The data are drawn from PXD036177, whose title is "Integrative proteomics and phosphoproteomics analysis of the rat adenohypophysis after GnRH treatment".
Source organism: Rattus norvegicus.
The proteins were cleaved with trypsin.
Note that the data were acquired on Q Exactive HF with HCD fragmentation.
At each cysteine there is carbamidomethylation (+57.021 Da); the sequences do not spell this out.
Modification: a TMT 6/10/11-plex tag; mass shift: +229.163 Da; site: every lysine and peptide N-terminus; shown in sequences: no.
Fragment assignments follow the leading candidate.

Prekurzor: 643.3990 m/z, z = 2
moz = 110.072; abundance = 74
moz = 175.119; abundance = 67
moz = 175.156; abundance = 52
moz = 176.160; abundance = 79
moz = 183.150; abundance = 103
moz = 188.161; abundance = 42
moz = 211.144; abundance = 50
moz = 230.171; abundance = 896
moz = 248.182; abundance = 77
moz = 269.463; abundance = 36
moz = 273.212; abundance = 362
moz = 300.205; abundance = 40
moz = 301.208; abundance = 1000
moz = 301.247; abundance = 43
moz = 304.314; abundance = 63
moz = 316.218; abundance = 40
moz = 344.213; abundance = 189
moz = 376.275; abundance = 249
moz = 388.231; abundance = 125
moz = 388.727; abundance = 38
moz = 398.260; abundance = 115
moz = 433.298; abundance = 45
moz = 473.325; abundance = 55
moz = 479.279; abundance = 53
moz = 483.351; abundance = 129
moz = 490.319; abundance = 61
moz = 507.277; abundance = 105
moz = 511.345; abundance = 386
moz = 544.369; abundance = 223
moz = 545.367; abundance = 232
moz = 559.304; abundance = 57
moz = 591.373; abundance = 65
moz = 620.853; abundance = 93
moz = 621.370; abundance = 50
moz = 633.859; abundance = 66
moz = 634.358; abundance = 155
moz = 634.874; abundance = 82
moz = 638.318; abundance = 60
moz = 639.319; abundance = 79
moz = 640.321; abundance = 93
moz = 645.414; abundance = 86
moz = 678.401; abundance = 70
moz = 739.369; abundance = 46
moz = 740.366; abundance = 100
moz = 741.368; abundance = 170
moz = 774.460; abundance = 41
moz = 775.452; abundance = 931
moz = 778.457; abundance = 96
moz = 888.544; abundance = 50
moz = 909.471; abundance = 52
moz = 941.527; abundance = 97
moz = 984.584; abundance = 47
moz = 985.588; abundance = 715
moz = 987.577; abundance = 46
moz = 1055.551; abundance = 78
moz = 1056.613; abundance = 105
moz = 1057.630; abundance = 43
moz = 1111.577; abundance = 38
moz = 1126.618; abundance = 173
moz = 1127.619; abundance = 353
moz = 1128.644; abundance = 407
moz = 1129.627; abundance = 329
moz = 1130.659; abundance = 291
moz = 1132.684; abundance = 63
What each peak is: 376.275 -> y1 +K; 490.319 -> y2 +N; 591.373 -> y3 +T; 678.401 -> y4 +S; 775.452 -> y5 +P; 388.231 -> y5²⁺; 888.544 -> y6 +I; 985.588 -> y7 +P; 301.208 -> b1 +A; 398.260 -> b2 +P; 511.345 -> b3 +I; 778.457 -> b6-H2O; 273.212 -> a1; 483.351 -> a3; 183.150 -> internal PI-CO; 211.144 -> internal PI; 230.171 -> intact tag
Peptide call: APIPSTNK (99%)
Modifications: only the fixed ones; Elemental formula: C52[13C]8H102N12[15N]2O16; Calculated mass: 1284.7807 Da; Mass error: +2.1 ppm; Matched intensity: 53%; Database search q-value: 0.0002; From protein: Mannosidase beta like (Manbal, A0A8I5ZL12); Protein positions: 111-118; Species: Rattus norvegicus; Neutral mass: 1284.783 Da; Order taken from the database: none
Another precursor seems to contribute: NYMTPAK, charge 2, m/z 641.87; its peaks: 507.277 -> b2; 544.369 -> y3; 638.318 -> b3; 645.414 -> y4; 739.369 -> b4